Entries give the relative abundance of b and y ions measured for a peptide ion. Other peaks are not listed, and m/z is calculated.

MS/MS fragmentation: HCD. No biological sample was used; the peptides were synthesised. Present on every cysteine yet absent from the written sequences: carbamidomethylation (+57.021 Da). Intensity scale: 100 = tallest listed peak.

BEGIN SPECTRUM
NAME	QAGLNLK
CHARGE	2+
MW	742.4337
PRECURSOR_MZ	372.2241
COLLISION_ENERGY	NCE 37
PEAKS
147.11 <100> y_1
200.10 <2> b_2
244.17 <2> y_4(2+)
257.12 <2> b_3
260.20 <57> y_2
374.24 <52> y_3
487.32 <14> y_4
544.35 <51> y_5
615.38 <8> y_6
END SPECTRUM

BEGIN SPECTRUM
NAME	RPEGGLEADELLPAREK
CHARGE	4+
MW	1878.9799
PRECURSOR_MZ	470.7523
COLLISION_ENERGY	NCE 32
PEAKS
147.11 <2> y_1
249.13 <3> b_5(2+)
254.16 <7> b_2
276.16 <1> y_2
300.68 <16> y_5(2+)
305.67 <2> b_6(2+)
357.22 <7> y_6(2+)
370.19 <3> b_7(2+)
383.20 <5> b_3
405.71 <1> b_8(2+)
413.76 <3> y_7(2+)
432.26 <2> y_3
440.23 <5> b_4
463.22 <1> b_9(2+)
478.28 <5> y_8(2+)
497.25 <70> b_5
503.29 <3> y_4
527.74 <1> b_10(2+)
535.80 <11> y_9(2+)
571.31 <14> y_10(2+)
600.35 <100> y_5
610.33 <36> b_6
635.84 <9> y_11(2+)
692.38 <1> y_12(2+)
713.43 <22> y_6
739.37 <16> b_7
810.41 <1> b_8
826.51 <7> y_7
925.44 <2> b_9
955.56 <2> y_8
1054.48 <2> b_10
1070.58 <2> y_9
END SPECTRUM

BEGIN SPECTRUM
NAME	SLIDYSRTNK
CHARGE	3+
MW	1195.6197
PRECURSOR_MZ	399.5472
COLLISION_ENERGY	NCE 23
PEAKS
147.11 <7> y_1
201.12 <17> b_2
261.16 <1> y_2
362.20 <1> y_3
384.70 <12> y_6(2+)
442.22 <25> y_7(2+)
498.76 <100> y_8(2+)
555.30 <4> y_9(2+)
605.34 <3> y_5
768.40 <8> y_6
883.43 <9> y_7
END SPECTRUM

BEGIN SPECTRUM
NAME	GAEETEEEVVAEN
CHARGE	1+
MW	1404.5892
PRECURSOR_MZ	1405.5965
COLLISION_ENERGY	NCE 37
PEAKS
129.07 <59> b_2
133.06 <17> y_1
258.11 <100> b_3
387.15 <95> b_4
488.20 <39> b_5
617.24 <31> b_6
746.28 <35> b_7
875.33 <23> b_8
END SPECTRUM